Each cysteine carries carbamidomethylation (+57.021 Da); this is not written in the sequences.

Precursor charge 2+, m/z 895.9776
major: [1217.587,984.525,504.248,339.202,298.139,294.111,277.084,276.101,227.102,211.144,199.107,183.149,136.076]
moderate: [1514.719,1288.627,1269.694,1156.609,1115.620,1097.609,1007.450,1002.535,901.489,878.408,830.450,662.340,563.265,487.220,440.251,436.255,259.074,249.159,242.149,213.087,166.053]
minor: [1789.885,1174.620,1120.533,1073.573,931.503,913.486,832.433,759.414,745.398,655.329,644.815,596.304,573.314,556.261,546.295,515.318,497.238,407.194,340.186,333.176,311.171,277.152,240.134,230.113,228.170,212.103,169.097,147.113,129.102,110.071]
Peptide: TAPPLQHSVAATIPLQM(ox)
P(correct): 99%
Mods: oxidation on M17 | Formula: C79H131N21O24S | Bonds covered: 10 of 16 | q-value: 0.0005 | Order not fixed by the main ion series: T1-H7
Peak identities:
504.248,y4
277.084,y2-NH3
339.202,internal PLQ
276.101,y2-H2O
984.525,b10-H2O
294.111,y2
1156.609,b12-H2O
1002.535,b10
1269.694,b13-H2O
166.053,y1
440.251,y4-CH4SO
487.220,y4-NH3
436.255,internal PPLQ
242.149,a3
931.503,b9
1073.573,b11
407.194,y3
110.071,imm H
832.433,b8
1174.620,b12
745.398,b7
913.486,b9-H2O
573.314,internal PPLQH
230.113,y2-CH4SO

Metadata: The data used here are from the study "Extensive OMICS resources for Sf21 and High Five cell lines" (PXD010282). Species listed for the study: Spodoptera frugiperda and Trichoplusia ni. Sample conditions: strain: Sf21; material: cells; extract: tryptic peptides, high pH reversed-phase prefractionated; method: MaxQuant Andromeda peak list, HCD FTMS. Cleaved with trypsin. Fragment m/z values are singly charged equivalents where a charge could be assigned, and as recorded otherwise.